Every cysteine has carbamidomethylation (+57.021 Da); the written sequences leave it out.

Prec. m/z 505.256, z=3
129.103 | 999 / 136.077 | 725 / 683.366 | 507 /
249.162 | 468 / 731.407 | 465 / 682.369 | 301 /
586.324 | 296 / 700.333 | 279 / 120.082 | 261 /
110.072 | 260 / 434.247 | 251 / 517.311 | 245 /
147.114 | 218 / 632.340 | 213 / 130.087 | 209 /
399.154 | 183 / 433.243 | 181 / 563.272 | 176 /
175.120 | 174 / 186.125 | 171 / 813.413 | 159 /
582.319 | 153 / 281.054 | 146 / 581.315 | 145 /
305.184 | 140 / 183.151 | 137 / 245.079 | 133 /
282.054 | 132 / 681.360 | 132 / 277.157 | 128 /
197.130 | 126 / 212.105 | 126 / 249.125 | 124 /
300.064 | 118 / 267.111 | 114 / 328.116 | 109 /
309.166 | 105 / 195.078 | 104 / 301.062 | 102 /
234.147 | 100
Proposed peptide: GKDETAVLHEEASK
Probability: 99%
Modified residues: none
Calculated monoisotopic mass: 1512.7420 Da
Explained intensity: 30%
Bonds covered: 7 of 13
Species: Homo sapiens
Ions assigned: immonium H (110.072); y1-H2O (129.103); y1-NH3 (130.087); y1 (147.114); b2 (186.125); y2 (234.147); y3 (305.184); y5 (563.272); y6 (700.333); y7 (813.413)

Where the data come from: Species sampled: Homo sapiens. Dissociation method: HCD.